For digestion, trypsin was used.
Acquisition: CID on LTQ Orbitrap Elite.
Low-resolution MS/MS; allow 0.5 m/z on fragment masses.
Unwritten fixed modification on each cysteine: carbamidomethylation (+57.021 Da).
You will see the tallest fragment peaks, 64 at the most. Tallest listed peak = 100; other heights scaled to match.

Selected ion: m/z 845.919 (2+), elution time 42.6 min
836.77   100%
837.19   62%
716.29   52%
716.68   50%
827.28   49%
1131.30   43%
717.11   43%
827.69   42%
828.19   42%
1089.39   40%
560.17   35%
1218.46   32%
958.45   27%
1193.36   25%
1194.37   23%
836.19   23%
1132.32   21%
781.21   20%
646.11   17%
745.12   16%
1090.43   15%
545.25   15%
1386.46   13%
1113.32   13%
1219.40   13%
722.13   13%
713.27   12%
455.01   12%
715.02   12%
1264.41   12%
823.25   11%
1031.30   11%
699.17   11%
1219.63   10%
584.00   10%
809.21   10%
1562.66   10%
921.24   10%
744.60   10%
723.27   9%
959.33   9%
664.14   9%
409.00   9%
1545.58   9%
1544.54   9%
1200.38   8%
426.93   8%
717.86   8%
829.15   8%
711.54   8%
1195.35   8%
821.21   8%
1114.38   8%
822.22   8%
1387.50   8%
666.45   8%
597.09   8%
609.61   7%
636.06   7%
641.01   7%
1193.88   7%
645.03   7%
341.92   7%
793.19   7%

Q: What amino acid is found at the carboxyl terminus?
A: Lysine, symbol K.

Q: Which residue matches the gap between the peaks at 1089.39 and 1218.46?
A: It works out to 129.07, which fits glutamate (E) (residue mass 129.04).

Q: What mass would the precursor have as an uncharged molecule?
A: 1689.823 Da = 2 × (m/z − 1.00728).

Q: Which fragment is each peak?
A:
  560.17 y6
  716.29 y7 +R
  958.45 y9 +LE
  1089.39 y10 +M
  545.25 y10^2
  1218.46 y11 +E
  609.61 y11^2
  666.45 y12^2 +I
  716.68 y13^2 +T
  781.21 y14^2 +E
  1131.30 b9
  1386.46 b12 +PSA
  1544.54 b14 +TG
  699.17 y7-NH3
  341.92 b3-H2O
  455.01 b4-H2O
  584.00 b5-H2O
  715.02 b6-H2O
  1113.32 b9-H2O
  1200.38 y11-H2O or a10
  836.77 p-H2O^2
  959.33 y9 isotope
  1090.43 y10 isotope
  1132.32 b9 isotope
  1219.40 y11 isotope
  1387.50 b12 isotope
  1545.58 b14 isotope

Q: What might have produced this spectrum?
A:
  EETIEMLERPSATGK (confident, 99%)

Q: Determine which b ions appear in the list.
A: b9, b12 and b14.

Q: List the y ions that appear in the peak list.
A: y6, y7, y9, y10, y11, y12, y13 and y14.